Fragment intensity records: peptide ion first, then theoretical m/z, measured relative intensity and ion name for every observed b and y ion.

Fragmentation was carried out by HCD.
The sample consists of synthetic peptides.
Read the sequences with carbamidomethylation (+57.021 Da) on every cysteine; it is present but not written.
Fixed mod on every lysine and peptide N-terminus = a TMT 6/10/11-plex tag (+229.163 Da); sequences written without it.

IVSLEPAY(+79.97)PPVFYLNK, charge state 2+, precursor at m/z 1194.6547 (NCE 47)
(343.254,100) "b1"
(376.276,21) "y1"
(442.323,65) "b2"
(490.319,22) "y2"
(529.355,82) "b3"
(603.403,13) "y3"
(642.439,22) "b4"
(766.466,8) "y4"
(771.481,33) "b5"
(868.534,5) "b6"
(913.534,8) "y5"
(939.571,6) "b7"
(1109.656,3) "y7"
(1182.601,2) "b8"
(1206.708,4) "y8"

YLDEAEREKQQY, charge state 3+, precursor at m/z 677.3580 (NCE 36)
(182.081,6) "y1"
(310.140,3) "y2"
(393.234,38) "b1"
(438.198,1) "y3"
(506.318,20) "b2"
(540.804,29) "y6^2"
(553.788,8) "b7^2"
(605.325,3) "y7^2"
(618.309,5) "b8^2"
(621.345,100) "b3"
(640.843,35) "y8^2"
(705.365,72) "y9^2"
(750.387,43) "b4"
(762.878,10) "y10^2"
(795.456,11) "y4"
(796.938,3) "b9^2"
(819.420,23) "y11^2"
(821.424,23) "b5"
(860.967,1) "b10^2"
(924.499,10) "y5"
(950.467,15) "b6"
(1080.600,2) "y6"
(1106.568,2) "b7"
(1235.611,6) "b8"
(1280.680,1) "y8"
(1524.749,1) "y10"
(1637.833,1) "y11"

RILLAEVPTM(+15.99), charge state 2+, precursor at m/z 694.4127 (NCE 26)
(166.053,11) "y1"
(267.101,6) "y2"
(364.154,77) "y3"
(463.222,6) "y4"
(463.305,9) "b6^2"
(499.355,2) "b2"
(512.839,24) "b7^2"
(561.366,13) "b8^2"
(611.890,14) "b9^2"
(725.523,5) "b4"
(796.561,4) "b5"
(925.603,29) "b6"
(1024.672,100) "b7"
(1222.772,7) "b9"

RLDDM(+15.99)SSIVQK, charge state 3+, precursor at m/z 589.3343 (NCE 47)
(193.639,10) "b1^2"
(250.181,1) "b2^2"
(252.671,2) "y2^2"
(307.695,78) "b3^2"
(365.208,100) "b4^2"
(376.276,81) "y1"
(386.271,9) "b1"
(438.726,4) "b5^2"
(482.242,5) "b6^2"
(499.355,3) "b2"
(504.334,80) "y2"
(525.758,6) "b7^2"
(582.300,1) "b8^2"
(603.403,54) "y3"
(614.382,14) "b3"
(716.487,8) "y4"
(729.409,29) "b4"
(803.519,8) "y5"
(890.551,4) "y6"
(1050.509,1) "b7"

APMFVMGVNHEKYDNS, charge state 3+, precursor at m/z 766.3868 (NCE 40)
(220.093,1) "y2"
(301.207,70) "b1"
(398.260,8) "b2"
(529.301,59) "b3"
(561.275,6) "y7^2"
(618.296,3) "y8^2"
(657.338,3) "b10^2"
(676.369,100) "b4"
(721.860,3) "b11^2"
(775.437,53) "b5"
(855.441,18) "y5"
(906.478,16) "b6"
(963.499,30) "b7"
(984.484,15) "y6"
(1062.568,7) "b8"
(1121.542,7) "y7"
(1176.611,8) "b9"
(1235.585,3) "y8"
(1391.675,2) "y10"

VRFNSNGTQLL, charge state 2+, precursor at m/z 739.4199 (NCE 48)
(132.102,45) "y1"
(245.186,11) "y2"
(329.239,100) "b1"
(474.267,61) "b6^2"
(485.340,22) "b2"
(502.777,43) "b7^2"
(553.301,22) "b8^2"
(632.408,14) "b3"
(746.451,13) "b4"
(833.483,20) "b5"
(947.526,17) "b6"
(1004.547,20) "b7"
(1105.595,12) "b8"

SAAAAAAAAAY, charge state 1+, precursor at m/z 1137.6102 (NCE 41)
(182.081,2) "y1"
(317.202,30) "b1"
(388.239,53) "b2"
(459.276,94) "b3"
(530.314,100) "b4"
(601.351,90) "b5"
(672.388,56) "b6"
(743.425,27) "b7"
(814.462,8) "b8"
(885.499,1) "b9"

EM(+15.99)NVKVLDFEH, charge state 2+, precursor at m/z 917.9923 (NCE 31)
(156.077,55) "y1"
(285.119,11) "y2"
(359.213,12) "b1"
(432.188,21) "y3"
(547.215,15) "y4"
(588.347,14) "b6^2"
(644.889,7) "b7^2"
(660.299,10) "y5"
(702.402,100) "b8^2"
(759.367,9) "y6"
(775.936,17) "b9^2"
(840.458,95) "b10^2"
(1076.617,6) "b5"
(1116.625,11) "y7"
(1403.797,10) "b8"